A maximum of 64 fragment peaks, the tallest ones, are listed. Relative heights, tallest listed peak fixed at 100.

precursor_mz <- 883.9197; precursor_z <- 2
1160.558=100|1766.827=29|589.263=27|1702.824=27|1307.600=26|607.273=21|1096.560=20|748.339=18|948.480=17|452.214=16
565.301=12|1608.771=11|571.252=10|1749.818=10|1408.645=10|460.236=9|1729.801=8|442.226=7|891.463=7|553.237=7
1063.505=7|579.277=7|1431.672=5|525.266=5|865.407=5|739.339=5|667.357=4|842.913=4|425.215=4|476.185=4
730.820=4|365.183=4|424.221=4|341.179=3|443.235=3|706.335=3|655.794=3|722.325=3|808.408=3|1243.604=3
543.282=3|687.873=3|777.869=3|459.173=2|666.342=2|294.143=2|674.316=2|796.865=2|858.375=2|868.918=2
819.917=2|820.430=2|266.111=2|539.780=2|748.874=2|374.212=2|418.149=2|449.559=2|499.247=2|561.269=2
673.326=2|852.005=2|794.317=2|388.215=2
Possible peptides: {"SALSTM(+15.99)PDGPQTLSAM(+15.99)K": 0.99}
Molecular formula: C72H123N19O28S2; Mass error: +1.3 ppm; Backbone bonds with an ion: 13 of 16; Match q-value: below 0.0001; Observed mass: 1765.825 Da; Order not fixed by the main ion series: S1-A2, P10-Q11, M16-K17
Annotated peaks:
* 294.14 = y2
* 341.18 = b4-18
* 365.18 = y3
* 388.22 = y4-64
* 442.23 = b5-18
* 452.21 = y4
* 460.24 = b5
* 565.30 = y5
* 579.28 = a6
* 589.26 = b6-18
* 607.27 = b6
* 666.34 = y6
* 739.34 = y14-18(2+)
* 748.34 = y14(2+)
* 858.38 = b9-18
* 891.46 = y8
* 948.48 = y9
* 1063.51 = y10
* 1096.56 = y11-64
* 1160.56 = y11
* 1307.60 = y12
* 1408.65 = y13
* 1431.67 = y14-64
* 1608.77 = y15
* 1766.83 = p

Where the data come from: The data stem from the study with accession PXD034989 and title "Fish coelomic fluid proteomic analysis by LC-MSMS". The enzyme used for digestion was trypsin. The mass spectrometer was timsTOF Pro.